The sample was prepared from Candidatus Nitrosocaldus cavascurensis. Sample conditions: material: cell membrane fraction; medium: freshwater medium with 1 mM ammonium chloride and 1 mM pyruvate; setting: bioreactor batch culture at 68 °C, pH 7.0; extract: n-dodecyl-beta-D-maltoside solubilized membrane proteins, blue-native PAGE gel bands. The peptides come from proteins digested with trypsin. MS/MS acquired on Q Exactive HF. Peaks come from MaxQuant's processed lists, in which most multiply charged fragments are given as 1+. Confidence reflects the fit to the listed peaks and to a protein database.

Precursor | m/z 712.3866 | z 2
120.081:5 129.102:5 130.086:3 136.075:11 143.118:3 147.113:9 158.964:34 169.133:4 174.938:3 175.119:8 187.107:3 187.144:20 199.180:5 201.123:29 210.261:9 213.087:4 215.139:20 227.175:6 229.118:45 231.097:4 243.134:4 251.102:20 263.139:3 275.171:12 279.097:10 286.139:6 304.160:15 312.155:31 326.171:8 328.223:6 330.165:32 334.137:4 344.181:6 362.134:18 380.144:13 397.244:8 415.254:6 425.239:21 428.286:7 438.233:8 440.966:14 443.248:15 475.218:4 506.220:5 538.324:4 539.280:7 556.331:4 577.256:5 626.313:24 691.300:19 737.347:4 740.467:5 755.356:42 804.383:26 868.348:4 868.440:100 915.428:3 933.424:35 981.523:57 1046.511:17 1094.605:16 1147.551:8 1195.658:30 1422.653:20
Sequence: VETLIIESTYGAK - 0.99
Chemical formula: C64H106N14O22 | Calculated mass: 1422.7606 Da | Bonds covered: 10 of 12 | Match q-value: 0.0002 | Source protein: Transcription termination factor FttA (fttA, A0A2K5ANQ1) | Position in protein: 411-423 | Order taken from the database: V1-E2, G11-A12
Labelled peaks:
mz,ion
129.102,y1-H2O
130.086,y1-NH3
136.075,Y immonium
147.113,y1
187.144,internal TL-CO
199.180,internal LI-CO
201.123,a2
213.087,internal ET-H2O
215.139,internal TL
227.175,internal LI
229.118,b2
231.097,internal ET
243.134,internal IE
275.171,y3
312.155,b3-H2O
326.171,internal ETL-H2O
328.223,internal TLI
330.165,b3
344.181,internal ETL
415.254,a4
425.239,b4-H2O
438.233,y4
443.248,b4
538.324,b5-H2O
539.280,y5
556.331,b5
626.313,y6
737.347,y7-H2O
755.356,y7
868.440,y8
981.523,y9
1094.605,y10
1195.658,y11